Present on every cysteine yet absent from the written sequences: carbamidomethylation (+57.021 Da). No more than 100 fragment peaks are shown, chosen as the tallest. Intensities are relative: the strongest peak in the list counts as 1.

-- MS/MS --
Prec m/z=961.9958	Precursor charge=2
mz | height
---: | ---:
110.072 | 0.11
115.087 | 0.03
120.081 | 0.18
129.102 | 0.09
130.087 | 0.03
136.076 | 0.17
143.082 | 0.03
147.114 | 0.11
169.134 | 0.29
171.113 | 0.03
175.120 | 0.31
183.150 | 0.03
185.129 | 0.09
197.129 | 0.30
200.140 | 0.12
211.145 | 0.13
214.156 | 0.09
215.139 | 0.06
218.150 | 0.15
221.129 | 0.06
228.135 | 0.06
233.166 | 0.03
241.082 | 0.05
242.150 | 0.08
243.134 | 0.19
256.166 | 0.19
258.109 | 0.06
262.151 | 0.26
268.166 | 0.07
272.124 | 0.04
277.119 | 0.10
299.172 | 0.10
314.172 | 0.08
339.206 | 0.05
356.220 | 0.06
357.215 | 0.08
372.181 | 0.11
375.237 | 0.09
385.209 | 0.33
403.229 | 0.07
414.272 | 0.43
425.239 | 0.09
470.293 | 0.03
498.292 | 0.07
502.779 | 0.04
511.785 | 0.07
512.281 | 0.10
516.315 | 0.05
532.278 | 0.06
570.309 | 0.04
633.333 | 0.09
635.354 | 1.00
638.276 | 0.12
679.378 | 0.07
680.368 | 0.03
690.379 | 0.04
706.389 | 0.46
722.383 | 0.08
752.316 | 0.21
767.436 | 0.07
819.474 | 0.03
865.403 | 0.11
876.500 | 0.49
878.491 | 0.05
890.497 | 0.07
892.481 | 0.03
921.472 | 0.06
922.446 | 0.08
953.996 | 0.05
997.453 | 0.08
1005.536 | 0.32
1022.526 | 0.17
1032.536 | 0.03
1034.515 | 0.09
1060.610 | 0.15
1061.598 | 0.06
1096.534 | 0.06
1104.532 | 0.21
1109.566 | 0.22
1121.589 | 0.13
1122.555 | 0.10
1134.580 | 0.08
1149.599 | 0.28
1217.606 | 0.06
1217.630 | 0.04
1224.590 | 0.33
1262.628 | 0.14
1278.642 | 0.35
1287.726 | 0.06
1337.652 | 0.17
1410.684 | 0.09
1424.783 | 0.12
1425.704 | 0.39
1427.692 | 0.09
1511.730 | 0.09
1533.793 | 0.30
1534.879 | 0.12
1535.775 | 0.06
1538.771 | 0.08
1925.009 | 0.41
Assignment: unassigned
Measured neutral mass: 1921.977 Da

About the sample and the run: The sample is from Trypanosoma brucei. The sample: material: cells; time: bloodstream form. Proteins were cut into peptides with trypsin. The experiment used Q Exactive as its mass spectrometer. Multiply charged fragments may be listed at their singly charged m/z, since the data were charge-deconvoluted.